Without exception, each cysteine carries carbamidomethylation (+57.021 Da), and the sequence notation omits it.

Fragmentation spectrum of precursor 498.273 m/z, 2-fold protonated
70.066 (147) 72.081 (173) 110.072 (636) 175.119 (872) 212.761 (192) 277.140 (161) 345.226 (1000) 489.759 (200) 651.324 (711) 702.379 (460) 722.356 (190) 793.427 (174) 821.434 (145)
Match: HRIEDAVR
Certainty: 98%
Lower-ranked matches: n/a
Molecular formula: C41H70N16O13; Matched intensity: 90%; Bonds covered: 4 of 7; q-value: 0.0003; Order taken from the database: H1-R2, I3-D5
Assigned peaks: 72.081 -> immonium V, 110.072 -> immonium H, 175.119 -> y1+, 277.140 -> b2-NH3+, 345.226 -> y3+, 489.759 -> prec-NH3++, 651.324 -> b5+, 702.379 -> y6+, 722.356 -> b6+, 821.434 -> b7+

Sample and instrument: Material from Microbacterium sp. was analysed. The sample: strain: Viu2A. Digestion: trypsin. Instrument used: Q Exactive HF.